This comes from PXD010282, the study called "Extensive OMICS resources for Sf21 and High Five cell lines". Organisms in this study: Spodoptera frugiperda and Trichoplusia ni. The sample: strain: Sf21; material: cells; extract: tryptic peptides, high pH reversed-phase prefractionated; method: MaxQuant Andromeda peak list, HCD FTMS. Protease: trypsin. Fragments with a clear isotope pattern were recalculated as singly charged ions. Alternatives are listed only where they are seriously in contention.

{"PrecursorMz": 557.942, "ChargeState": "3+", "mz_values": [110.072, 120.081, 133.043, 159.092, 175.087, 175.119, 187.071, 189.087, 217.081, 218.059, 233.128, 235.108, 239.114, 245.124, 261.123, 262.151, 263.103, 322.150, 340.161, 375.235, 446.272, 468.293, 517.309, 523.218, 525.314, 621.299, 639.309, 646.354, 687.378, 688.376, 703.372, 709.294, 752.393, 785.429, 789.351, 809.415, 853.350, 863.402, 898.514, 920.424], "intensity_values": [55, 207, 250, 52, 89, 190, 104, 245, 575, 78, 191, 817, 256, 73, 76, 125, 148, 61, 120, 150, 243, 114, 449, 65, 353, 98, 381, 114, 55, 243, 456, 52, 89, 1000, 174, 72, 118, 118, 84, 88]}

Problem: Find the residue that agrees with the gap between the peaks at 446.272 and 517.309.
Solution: Gap: 71.037 | Match: alanine (A) | Residue mass: 71.037

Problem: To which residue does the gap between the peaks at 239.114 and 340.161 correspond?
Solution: The distance between the peaks is 101.047, which fits the residue mass of threonine (T), 101.048.

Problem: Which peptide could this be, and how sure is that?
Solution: THTIADLGC(+57.02)GEAALSR, confident

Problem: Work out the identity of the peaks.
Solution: immonium H at 110.072, immonium C(cam) at 133.043, y(1) at 175.119, b(2) at 239.114, y(2)-NH3 at 245.124, y(2) at 262.151, b(3)-H2O at 322.150, b(3) at 340.161, y(3) at 375.235, y(4) at 446.272, y(5) at 517.309, b(6)-H2O at 621.299, b(6) at 639.309, y(6) at 646.354, y(7) at 703.372, b(7) at 752.393, b(8) at 809.415, y(8) at 863.402, y(9) at 920.424

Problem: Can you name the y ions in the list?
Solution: y1, y2, y3, y4, y5, y6, y7, y8 and y9.